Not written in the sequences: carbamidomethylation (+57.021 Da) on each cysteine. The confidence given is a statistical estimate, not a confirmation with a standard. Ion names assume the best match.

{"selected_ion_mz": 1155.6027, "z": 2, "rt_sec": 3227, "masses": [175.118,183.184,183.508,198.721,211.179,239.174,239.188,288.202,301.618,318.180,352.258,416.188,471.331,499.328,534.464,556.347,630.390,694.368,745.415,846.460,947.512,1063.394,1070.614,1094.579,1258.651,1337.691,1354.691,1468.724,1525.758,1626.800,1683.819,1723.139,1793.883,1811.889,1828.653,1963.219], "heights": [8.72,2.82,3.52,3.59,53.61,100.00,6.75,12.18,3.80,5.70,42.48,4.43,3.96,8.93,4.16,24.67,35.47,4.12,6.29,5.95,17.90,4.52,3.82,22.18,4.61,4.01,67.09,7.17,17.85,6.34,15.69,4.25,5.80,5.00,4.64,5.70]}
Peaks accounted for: 239.17 [b(2)]; 1354.69 [y(12)]; 211.18 [a(2)]; 352.26 [b(3)]; 630.39 [y(6)]; 556.35 [b(5)]; 1094.58 [y(10)]; 947.51 [y(9)]; 1525.76 [y(14)]; 1683.82 [y(16)]; 288.20 [y(2)]; 499.33 [b(4)]; 175.12 [y(1)]; 1468.72 [y(13)]; 1626.80 [y(15)]; 745.42 [y(7)]; 846.46 [y(8)]; 1793.88 [y(18)-H2O]; 318.18 [int. IFG]; 1811.89 [y(18)]; 471.33 [a(4)]
First choice: [Delta:H(2)C(2)]-IVIFGAGTGNPYFTTDTAAVLR
Chance of being right: 90%
Calculated mass: 2309.2056 Da
Error: -6.4 ppm
Backbone bonds with an ion: 16 of 21

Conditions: This one is from Flavobacterium johnsoniae UW101. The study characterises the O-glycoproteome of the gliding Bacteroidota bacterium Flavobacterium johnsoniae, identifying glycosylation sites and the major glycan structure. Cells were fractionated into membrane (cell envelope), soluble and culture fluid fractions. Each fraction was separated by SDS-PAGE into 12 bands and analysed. Experimental condition: strain: UW101; material: soluble fraction; extract: SDS-PAGE gel bands, trypsin digest. Digested with trypsin. Mass spectrometer used: Orbitrap Fusion Lumos.